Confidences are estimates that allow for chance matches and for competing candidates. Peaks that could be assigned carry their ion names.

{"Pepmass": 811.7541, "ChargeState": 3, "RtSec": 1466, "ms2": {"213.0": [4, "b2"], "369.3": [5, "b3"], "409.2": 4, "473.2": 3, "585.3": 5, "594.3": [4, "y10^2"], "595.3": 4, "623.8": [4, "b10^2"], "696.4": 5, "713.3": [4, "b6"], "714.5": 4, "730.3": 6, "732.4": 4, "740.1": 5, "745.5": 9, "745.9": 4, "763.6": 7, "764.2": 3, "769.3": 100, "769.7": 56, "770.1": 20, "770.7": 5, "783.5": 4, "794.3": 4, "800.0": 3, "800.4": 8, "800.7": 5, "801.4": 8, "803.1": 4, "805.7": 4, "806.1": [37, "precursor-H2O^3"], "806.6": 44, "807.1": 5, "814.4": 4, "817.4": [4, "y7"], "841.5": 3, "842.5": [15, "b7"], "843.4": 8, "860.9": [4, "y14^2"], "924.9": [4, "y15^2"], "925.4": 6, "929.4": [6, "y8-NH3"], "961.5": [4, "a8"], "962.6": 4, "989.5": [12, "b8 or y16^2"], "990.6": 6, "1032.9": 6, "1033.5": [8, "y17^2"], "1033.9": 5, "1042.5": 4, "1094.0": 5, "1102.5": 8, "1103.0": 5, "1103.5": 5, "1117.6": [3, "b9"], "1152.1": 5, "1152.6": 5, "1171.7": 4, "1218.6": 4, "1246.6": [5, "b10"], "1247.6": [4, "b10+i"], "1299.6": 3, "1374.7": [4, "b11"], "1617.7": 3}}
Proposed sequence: IVRSEQEFQEQLESARREAK [very high, 99%]
PTMs: none
Chemical formula: C102H169N33O36
Theoretical neutral mass: 2432.2408 Da
Mass error: -0.1 ppm
Share of listed intensity explained: 23%
Backbone bonds with an ion: 9 of 19
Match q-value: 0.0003
Taxon: Homo sapiens
Measured neutral mass: 2432.240 Da
Residues whose order the peaks leave open: I1-V2, S4-E5, F8-Q9, L12-E13, S14-K20

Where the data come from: The material is from Homo sapiens. Sample conditions: strain: HEK293A; material: cells; genotype: co-transfected NTD-RRP1B and CTD-PP1g split TurboID; treatment: biotin labeling; time: 4 h biotin labeling; extract: streptavidin affinity purification, on-bead digestion. The digestion used trypsin. Note that the data were acquired on LTQ Orbitrap with HCD fragmentation. The fragment scans are low resolution (about ±0.5 m/z).